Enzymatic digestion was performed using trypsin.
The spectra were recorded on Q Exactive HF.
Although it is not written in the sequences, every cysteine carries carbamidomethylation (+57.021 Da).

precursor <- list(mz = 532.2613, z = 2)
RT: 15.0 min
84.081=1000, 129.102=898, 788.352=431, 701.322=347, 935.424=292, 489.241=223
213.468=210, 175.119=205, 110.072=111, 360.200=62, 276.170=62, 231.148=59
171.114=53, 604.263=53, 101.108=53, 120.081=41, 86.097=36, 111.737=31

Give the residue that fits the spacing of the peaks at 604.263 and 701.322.
gap=97.059; residue=proline (P); residue mass=97.053

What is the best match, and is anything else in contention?
KFSPDENAR (secure)

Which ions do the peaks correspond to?
y1 175.119
y3 360.200
y4 489.241
y5 604.263
y6 701.322
y7 788.352
y8 935.424
b2 276.170
a1 101.108
K-NH3 immonium 84.081
F immonium 120.081

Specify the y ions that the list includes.
y1, y3, y4, y5, y6, y7 and y8.